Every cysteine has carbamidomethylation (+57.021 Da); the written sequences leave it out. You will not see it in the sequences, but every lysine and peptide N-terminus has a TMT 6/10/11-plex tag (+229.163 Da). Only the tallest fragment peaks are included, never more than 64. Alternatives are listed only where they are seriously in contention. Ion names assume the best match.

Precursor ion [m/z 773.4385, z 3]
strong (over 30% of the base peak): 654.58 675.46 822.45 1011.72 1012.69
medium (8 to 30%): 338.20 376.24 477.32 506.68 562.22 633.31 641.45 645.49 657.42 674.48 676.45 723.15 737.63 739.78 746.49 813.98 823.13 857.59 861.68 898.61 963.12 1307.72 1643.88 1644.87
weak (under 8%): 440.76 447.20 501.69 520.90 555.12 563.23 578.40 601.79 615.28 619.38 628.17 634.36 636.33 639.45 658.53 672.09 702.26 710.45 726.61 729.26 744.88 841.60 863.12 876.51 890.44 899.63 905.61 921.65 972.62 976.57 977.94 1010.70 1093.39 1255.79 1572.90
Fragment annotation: 338.20: y4^2, 376.24: y1, 477.32: y2, 555.12: b9^2, 578.40: y3, 619.38: b10-H2O^2, 641.45: b4, 645.49: y10-H2O^2, 654.58: y10^2, 657.42: y4-H2O, 658.53: y4-H2O iso1, 672.09: b11^2, 675.46: y4, 676.45: y4 iso1, 726.61: a5, 739.78: y12^2, 746.49: y5, 822.45: b14^2, 841.60: b6, 898.61: b7, 899.63: b7 iso1, 921.65: b16^2, 963.12: b17-H2O^2, 976.57: y7, 1011.72: b8, 1012.69: b8 iso1, 1255.79: b10, 1307.72: y10, 1572.90: b13, 1643.88: b14, 1644.87: b14 iso1
Call: LQGLLSGLPFSDDAPTTK
Est. probability: 0.99
Competing matches: none found
PTMs: only the fixed ones; Theoretical neutral mass: 2317.2935 Da; Bond coverage: 12 of 17; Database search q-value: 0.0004; Protein's organism: Pelagomonas calceolata; Precursor neutral mass: 2317.294 Da; Stretches of unproven order: L1-L4, L5-S6

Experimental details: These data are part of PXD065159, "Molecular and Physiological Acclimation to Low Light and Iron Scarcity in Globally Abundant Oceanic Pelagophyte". Species sampled: Pelagomonas calceolata. The study examines how the marine pelagophyte Pelagomonas calceolata acclimates to combined iron and light limitation. Cultures grown at high or low light and iron replete, deplete, or iron-resupplied were sampled at day and night for TMT-labelled proteomics, pooled into five TMT 10-plex sets with internal reference channels and fractionated by high-pH chromatography. Enzyme: trypsin. For these measurements the instrument was LTQ Orbitrap Velos and fragmentation was done by CID. Fragment m/z values are accurate only to about 0.5.